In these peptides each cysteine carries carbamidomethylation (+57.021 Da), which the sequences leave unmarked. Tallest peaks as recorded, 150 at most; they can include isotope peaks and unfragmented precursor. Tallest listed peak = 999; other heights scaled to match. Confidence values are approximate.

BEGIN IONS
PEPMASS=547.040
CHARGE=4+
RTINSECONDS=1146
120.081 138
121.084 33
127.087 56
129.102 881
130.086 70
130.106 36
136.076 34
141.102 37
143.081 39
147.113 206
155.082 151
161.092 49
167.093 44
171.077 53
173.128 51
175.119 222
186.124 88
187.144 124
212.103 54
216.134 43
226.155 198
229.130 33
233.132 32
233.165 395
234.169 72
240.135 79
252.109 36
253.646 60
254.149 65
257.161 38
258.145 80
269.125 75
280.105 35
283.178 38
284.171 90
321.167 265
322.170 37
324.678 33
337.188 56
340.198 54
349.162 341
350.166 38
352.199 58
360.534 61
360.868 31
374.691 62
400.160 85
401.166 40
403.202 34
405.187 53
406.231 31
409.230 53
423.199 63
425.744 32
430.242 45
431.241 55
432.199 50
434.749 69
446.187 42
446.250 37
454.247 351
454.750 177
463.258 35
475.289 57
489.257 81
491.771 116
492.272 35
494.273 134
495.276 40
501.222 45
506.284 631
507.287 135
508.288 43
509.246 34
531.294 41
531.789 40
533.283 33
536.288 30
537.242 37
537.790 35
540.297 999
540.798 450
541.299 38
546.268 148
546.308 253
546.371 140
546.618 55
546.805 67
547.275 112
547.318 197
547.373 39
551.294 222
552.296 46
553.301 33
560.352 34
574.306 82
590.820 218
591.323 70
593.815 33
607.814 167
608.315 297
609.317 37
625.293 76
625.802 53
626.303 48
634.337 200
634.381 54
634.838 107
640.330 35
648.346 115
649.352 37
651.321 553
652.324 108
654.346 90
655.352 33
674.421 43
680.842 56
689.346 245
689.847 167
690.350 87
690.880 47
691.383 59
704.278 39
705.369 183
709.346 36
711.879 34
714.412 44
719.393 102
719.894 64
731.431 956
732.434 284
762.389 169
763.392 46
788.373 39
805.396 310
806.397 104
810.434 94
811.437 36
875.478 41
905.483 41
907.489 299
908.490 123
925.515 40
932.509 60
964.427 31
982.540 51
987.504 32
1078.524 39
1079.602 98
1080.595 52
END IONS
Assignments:
ion	m/z
y_1 +R	175.12
y_3 +PH	409.23
y_4 +P	506.28
y_4(2+)	253.65
y_5 +K	634.38
y_6 +P	731.43
y_7(2+) +H	434.75
y_8 +G	925.52
y_8(2+)	463.26
y_9 +G	982.54
y_9(2+)	491.77
y_10(2+) +P	540.30
y_10(3+)	360.53
y_11(2+) +T	590.82
y_12(2+) +S	634.34
y_13(2+) +L	690.88
y_14(2+) +G	719.39
b_8	651.32
b_9(2+) +P	374.69
b_10 +G	805.40
b_10(2+)	403.20
y_4-NH3	489.26
y_6-NH3	714.41
y_10-NH3(2+)	531.79
b_10-NH3	788.37
b_12-H2O	987.50
internal GP-CO	127.09
internal GP	155.08
internal PGG	212.10
internal PK	226.16
internal GLS-H2O	240.14
internal GGH	252.11
internal GLS	258.15
internal PGGG	269.13
internal GPK	283.18
internal KPGG	340.20
internal PGGH	349.16
internal PGGGPG	423.20
internal PKPGGG	494.27
internal PGLSTP	553.30
internal PGGHPK	574.31
internal PGGH iso1	350.17
y_10(3+) iso1	360.87
y_9(2+) iso1	492.27
internal PKPGGG iso1	495.28
y_4 iso1	507.29
y_4 iso2	508.29
y_10(2+) iso1	540.80
y_10(2+) iso2	541.30
y_11(2+) iso1	591.32
y_12(2+) iso1	634.84
b_8 iso1	652.32
y_13(2+) iso1	691.38
y_14(2+) iso1	719.89
y_6 iso1	732.43
b_10 iso1	806.40
Plausible peptides: {"(+43.01)-GGPKPGGGPGLSTPGGHPKPPHR": "99%"}
PTMs: carbamylation on the N-terminus
Calculated monoisotopic mass: 2184.1301 Da
Bonds covered: 14 of 22
Source protein: Splicing factor, proline- and glutamine-rich (SFPQ, P23246)
Location: 214-236
Protein's organism: Homo sapiens
Observed mass: 2184.131 Da
Stretches of unproven order: G1-G8, P21-H22

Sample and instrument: Sample species: Homo sapiens. Conditions of this sample: clinical group: histologically normal; time: fetal; material: ovary; extract: basic reversed-phase peptide fractionation; method: basic reversed-phase fractionation, LTQ Orbitrap Elite; fraction: 15. Fragmentation = HCD.